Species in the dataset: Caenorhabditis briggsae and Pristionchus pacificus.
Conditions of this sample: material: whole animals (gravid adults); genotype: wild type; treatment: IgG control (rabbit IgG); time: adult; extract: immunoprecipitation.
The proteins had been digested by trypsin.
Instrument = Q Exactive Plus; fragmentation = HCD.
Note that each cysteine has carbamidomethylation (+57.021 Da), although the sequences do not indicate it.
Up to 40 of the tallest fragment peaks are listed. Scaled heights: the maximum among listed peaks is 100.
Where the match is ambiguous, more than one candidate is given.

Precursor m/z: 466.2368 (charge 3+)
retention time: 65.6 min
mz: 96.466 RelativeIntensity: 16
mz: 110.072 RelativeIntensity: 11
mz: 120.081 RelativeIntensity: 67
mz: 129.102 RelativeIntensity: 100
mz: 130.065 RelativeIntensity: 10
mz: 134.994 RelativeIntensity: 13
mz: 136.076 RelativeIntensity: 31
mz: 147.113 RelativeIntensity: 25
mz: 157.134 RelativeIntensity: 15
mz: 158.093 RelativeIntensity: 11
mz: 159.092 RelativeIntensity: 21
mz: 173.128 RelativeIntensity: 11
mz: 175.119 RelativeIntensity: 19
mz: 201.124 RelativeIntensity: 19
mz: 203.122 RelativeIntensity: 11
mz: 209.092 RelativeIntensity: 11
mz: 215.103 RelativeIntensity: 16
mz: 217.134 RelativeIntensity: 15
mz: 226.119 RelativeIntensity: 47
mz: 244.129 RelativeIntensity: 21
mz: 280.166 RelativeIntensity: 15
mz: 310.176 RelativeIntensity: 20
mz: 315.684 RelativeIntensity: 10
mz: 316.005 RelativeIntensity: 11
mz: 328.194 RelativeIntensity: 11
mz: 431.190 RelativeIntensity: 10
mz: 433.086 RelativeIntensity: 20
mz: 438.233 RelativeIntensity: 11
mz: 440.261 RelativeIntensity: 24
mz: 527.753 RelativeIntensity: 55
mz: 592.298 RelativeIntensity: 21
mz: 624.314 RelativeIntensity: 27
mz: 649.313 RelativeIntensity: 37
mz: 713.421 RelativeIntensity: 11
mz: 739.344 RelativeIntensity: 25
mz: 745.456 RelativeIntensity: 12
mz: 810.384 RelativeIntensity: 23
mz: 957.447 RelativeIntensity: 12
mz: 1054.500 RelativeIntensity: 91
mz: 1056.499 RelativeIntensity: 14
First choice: VDKPFADWQYK
Estimated confidence: 0.99
Runners-up: none found
PTMs: none
Elemental formula: C67H93N15O18
Theoretical neutral mass: 1395.6823 Da
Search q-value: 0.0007
Protein's organism: Pristionchus pacificus
Observed mass: 1395.689 Da
Fragment annotation:
ion	m/z
y1	147.11
y2	310.18
y3	438.23
y4	624.31
y5	739.34
y6	810.38
y7	957.45
y8	1054.50
y8 2+	527.75
y10 2+	649.31
b2	215.10
y1-H2O	129.10
int. DK	244.13
int. PFAD	431.19
imm(F)	120.08
imm(Y)	136.08
imm(W)	159.09